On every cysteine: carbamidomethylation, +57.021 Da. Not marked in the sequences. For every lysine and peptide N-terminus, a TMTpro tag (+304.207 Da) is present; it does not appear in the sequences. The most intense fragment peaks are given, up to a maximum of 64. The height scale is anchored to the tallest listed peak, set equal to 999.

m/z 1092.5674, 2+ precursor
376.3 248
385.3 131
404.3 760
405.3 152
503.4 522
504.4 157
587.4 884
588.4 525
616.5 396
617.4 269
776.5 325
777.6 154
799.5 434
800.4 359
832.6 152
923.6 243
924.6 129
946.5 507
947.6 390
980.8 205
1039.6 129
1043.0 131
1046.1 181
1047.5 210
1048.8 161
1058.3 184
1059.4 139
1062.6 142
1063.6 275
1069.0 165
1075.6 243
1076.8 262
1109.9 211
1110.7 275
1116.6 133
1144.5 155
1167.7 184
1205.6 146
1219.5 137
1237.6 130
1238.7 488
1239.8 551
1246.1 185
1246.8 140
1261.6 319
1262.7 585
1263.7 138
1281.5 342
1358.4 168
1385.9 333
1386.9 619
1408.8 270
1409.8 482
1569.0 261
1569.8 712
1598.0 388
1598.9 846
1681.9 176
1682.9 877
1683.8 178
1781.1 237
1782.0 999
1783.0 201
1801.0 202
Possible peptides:
1. VVLCFGEEFPDMAPLR: high
PTMs: only the fixed ones; Chemical formula: C93[13C]7H155N21[15N]2O27S2; Calculated mass: 2183.1080 Da; Explained intensity: 40%; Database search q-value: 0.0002; Protein's organism: Homo sapiens; Stretches of unproven order: P10-D11, M12-A13, P14-R16
Peaks accounted for: y5 at 587.4 | b1 at 404.3 | b2 at 503.4 | y8 at 946.5 | b8 at 1238.7 | y7 at 799.5 | b3 at 616.5 | y8 13C at 947.6 | b11 at 1598.0 | b9 at 1385.9 | b4 at 776.5 | y11 at 1261.6 | y12 at 1408.8 | a1 at 376.3 | b5 at 923.6 | y9 at 1075.6 | b6 at 980.8 | y14 at 1681.9 | b2 13C at 504.4 | b4 13C at 777.6 | b1 13C at 405.3 | y14-H2O 2+ at 832.6 | y3 at 385.3 | b5 13C at 924.6

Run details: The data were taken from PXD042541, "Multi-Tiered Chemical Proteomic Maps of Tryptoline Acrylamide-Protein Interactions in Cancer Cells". Sample source (organism): Homo sapiens. The sample: strain: Ramos; material: cells. Proteins were proteolysed with trypsin. The peptide ions were fragmented by CID. The fragment scans are low resolution (about ±0.5 m/z).